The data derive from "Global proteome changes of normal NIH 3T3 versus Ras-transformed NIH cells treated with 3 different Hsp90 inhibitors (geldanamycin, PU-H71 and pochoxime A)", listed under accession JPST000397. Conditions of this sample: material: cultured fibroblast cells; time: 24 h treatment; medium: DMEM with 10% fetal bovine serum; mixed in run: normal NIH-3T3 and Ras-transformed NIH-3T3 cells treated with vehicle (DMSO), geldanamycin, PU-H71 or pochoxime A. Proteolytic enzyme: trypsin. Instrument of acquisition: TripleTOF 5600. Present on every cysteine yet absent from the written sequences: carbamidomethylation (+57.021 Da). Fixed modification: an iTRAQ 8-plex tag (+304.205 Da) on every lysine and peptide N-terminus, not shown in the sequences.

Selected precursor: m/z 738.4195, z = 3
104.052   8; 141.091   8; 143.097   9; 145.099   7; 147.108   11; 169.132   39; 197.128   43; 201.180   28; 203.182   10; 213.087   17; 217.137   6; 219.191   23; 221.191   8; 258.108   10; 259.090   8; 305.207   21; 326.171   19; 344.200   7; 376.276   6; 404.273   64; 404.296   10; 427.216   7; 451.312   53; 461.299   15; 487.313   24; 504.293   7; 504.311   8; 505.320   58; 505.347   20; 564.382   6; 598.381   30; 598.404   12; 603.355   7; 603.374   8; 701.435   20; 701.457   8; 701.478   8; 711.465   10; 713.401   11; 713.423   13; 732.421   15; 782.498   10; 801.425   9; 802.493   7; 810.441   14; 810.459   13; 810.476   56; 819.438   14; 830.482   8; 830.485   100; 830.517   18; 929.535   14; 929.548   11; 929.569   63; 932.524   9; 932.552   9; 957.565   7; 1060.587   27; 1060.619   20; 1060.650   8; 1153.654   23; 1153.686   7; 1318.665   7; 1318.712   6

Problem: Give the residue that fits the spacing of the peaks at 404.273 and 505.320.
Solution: The separation is 101.047, consistent with threonine (T) at residue mass 101.048.

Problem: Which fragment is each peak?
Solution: 451.312 (y(1) +K) | 598.381 (y(2) +F) | 713.423 (y(3) +D) | 810.459 (y(4) +P) | 1153.654 (y(7) +PVF) | 404.273 (b(1) +V) | 505.320 (b(2) +T) | 701.457 (b(4) +PV) | 830.485 (b(5) +E) | 929.569 (b(6) +V) | 1060.587 (b(7) +M) | 487.313 (b(2)-H2O) | 376.276 (a(1)) | 802.493 (a(5)) | 732.421 (prec-H2O^3) | 169.132 (int(PV-CO)) | 197.128 (int(PV)) | 213.087 (int(PD)) | 326.171 (int(PVE)) | 427.216 (int(TPVE)) | 104.052 (immonium M) | 305.207 (whole tag)

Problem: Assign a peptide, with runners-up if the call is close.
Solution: VTPVEVMPVFPDFK
Estimated confidence: 99%

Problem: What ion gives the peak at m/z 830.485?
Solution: m/z 830.485 = b(5); the first 5 residues (VTPVE), charge 1+.